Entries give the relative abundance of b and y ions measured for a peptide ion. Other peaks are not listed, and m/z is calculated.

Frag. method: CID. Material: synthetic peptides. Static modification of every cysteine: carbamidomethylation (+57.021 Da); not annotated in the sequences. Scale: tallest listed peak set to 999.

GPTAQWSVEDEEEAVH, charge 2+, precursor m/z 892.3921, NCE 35
1) [326.182, 40] (y3)
2) [327.166, 30] (b4)
3) [455.225, 130] (y4)
4) [584.267, 80] (y5)
5) [641.304, 220] (b6)
6) [665.283, 20] (y11++)
7) [713.310, 130] (y6)
8) [728.336, 70] (b7)
9) [729.313, 40] (y12++)
10) [764.831, 20] (y13++)
11) [815.355, 20] (y14++)
12) [827.405, 150] (b8)
13) [828.337, 330] (y7)
14) [863.881, 20] (y15++)
15) [956.447, 90] (b9)
16) [957.380, 519] (y8)
17) [1056.448, 310] (y9)
18) [1071.474, 110] (b10)
19) [1143.480, 999] (y10)
20) [1200.517, 40] (b11)
21) [1329.559, 779] (y11)
22) [1457.618, 120] (y12)
23) [1458.602, 100] (b13)
24) [1528.655, 60] (y13)
25) [1529.639, 80] (b14)
26) [1628.708, 140] (b15)
27) [1629.703, 110] (y14)

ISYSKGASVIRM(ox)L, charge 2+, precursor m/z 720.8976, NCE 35
1) [435.238, 109] (y3)
2) [451.219, 109] (b4)
3) [495.792, 73] (y9++)
4) [539.308, 145] (y10++)
5) [548.323, 145] (y4)
6) [579.314, 109] (b5)
7) [581.833, 127] (b11++)
8) [620.840, 363] (y11++)
9) [636.335, 54] (b6)
10) [647.391, 109] (y5)
11) [655.350, 218] (b12++)
12) [664.356, 509] (y12++)
13) [707.372, 109] (b7)
14) [734.423, 200] (y6)
15) [794.404, 36] (b8)
16) [805.460, 145] (y7)
17) [862.482, 999] (y8)
18) [893.473, 91] (b9)
19) [990.576, 127] (y9)
20) [1006.557, 73] (b10)
21) [1077.609, 91] (y10)
22) [1162.658, 36] (b11)

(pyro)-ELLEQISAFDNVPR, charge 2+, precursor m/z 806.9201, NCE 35
1) [272.172, 440] (y2)
2) [338.207, 40] (b3)
3) [371.240, 140] (y3)
4) [467.250, 90] (b4)
5) [485.283, 100] (y4)
6) [573.799, 30] (y10++)
7) [595.309, 280] (b5)
8) [600.310, 440] (y5)
9) [638.320, 120] (y11++)
10) [694.862, 50] (y12++)
11) [708.393, 859] (b6)
12) [747.378, 509] (y6)
13) [751.404, 20] (y13++)
14) [795.425, 110] (b7)
15) [818.416, 270] (y7)
16) [866.462, 60] (b8)
17) [905.448, 999] (y8)
18) [1013.530, 230] (b9)
19) [1018.532, 200] (y9)
20) [1128.557, 30] (b10)
21) [1146.590, 80] (y10)
22) [1242.600, 50] (b11)
23) [1341.668, 839] (b12)
24) [1438.721, 10] (b13)

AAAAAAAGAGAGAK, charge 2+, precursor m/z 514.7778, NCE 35
1) [214.119, 80] (b3)
2) [218.150, 40] (y2)
3) [275.171, 150] (y3)
4) [285.156, 170] (b4)
5) [346.208, 130] (y4)
6) [356.193, 370] (b5)
7) [372.704, 10] (y10++)
8) [403.230, 350] (y5)
9) [408.222, 20] (y11++)
10) [427.230, 470] (b6)
11) [443.741, 130] (y12++)
12) [474.267, 200] (y6)
13) [479.259, 20] (y13++)
14) [498.267, 699] (b7)
15) [531.289, 999] (y7)
16) [555.289, 180] (b8)
17) [602.326, 609] (y8)
18) [626.326, 290] (b9)
19) [673.363, 609] (y9)
20) [683.347, 120] (b10)
21) [744.400, 400] (y10)
22) [754.384, 170] (b11)
23) [811.406, 70] (b12)
24) [815.437, 100] (y11)
25) [882.443, 180] (b13)
26) [886.474, 60] (y12)

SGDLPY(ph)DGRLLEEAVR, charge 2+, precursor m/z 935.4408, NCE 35
1) [274.187, 10] (y2)
2) [345.224, 30] (y3)
3) [373.172, 20] (b4)
4) [470.225, 20] (b5)
5) [474.267, 70] (y4)
6) [521.206, 10] (b9++)
7) [521.804, 260] (y9++)
8) [577.748, 20] (b10++)
9) [579.317, 40] (y10++)
10) [603.310, 80] (y5)
11) [700.832, 110] (y11++)
12) [713.254, 20] (b6)
13) [716.394, 60] (y6)
14) [749.359, 320] (y12++)
15) [763.332, 40] (b13++)
16) [798.851, 40] (b14++)
17) [805.901, 999] (y13++)
18) [828.281, 140] (b7)
19) [829.478, 110] (y7)
20) [848.385, 70] (b15++)
21) [863.414, 120] (y14++)
22) [885.303, 50] (b8)
23) [891.925, 70] (y15++)
24) [985.579, 10] (y8)
25) [1041.404, 50] (b9)
26) [1042.600, 320] (y9)
27) [1154.488, 60] (b10)
28) [1157.627, 30] (y10)
29) [1267.572, 70] (b11)
30) [1396.614, 60] (b12)
31) [1400.657, 40] (y11)
32) [1497.710, 50] (y12)
33) [1525.657, 50] (b13)
34) [1596.694, 30] (b14)
35) [1610.794, 30] (y13)
36) [1695.763, 70] (b15)

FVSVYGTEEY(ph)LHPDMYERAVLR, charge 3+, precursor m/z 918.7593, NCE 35
1) [334.176, 40] (b3)
2) [387.271, 40] (y3)
3) [433.245, 20] (b4)
4) [453.761, 10] (y7++)
5) [458.309, 10] (y4)
6) [519.282, 110] (y8++)
7) [576.795, 20] (y9++)
8) [596.308, 20] (b5)
9) [614.410, 20] (y5)
10) [625.322, 310] (y10++)
11) [693.851, 100] (y11++)
12) [750.393, 110] (y12++)
13) [801.847, 20] (b13++)
14) [871.908, 120] (y13++)
15) [883.420, 30] (b8)
16) [906.516, 60] (y7)
17) [936.429, 60] (y14++)
18) [1000.950, 70] (y15++)
19) [1037.556, 40] (y8)
20) [1051.474, 210] (y16++)
21) [1070.934, 170] (b17++)
22) [1079.985, 460] (y17++)
23) [1148.985, 10] (b18++)
24) [1152.583, 160] (y9)
25) [1161.517, 999] (y18++)
26) [1184.503, 10] (b19++)
27) [1211.051, 50] (y19++)
28) [1234.037, 10] (b20++)
29) [1249.636, 50] (y10)
30) [1254.567, 819] (y20++)
31) [1255.492, 310] (b10)
32) [1290.579, 30] (b21++)
33) [1505.635, 30] (b12)

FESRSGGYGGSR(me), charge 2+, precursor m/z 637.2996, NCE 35
1) [277.118, 20] (b2)
2) [390.210, 10] (y4)
3) [499.244, 999] (y10++)
4) [520.251, 20] (b4)
5) [553.273, 10] (y5)
6) [563.765, 10] (y11++)
7) [607.283, 30] (b5)
8) [610.294, 30] (y6)
9) [667.316, 20] (y7)
10) [754.348, 60] (y8)
11) [941.411, 10] (b9)
12) [998.433, 10] (b10)
13) [1085.465, 20] (b11)

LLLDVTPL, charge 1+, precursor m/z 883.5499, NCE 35
1) [330.202, 40] (y3)
2) [429.271, 40] (y4)
3) [455.286, 50] (b4)
4) [544.298, 20] (y5)
5) [554.355, 130] (b5)
6) [655.403, 999] (b6)
7) [657.382, 40] (y6)
8) [752.455, 40] (b7)
9) [770.466, 20] (y7)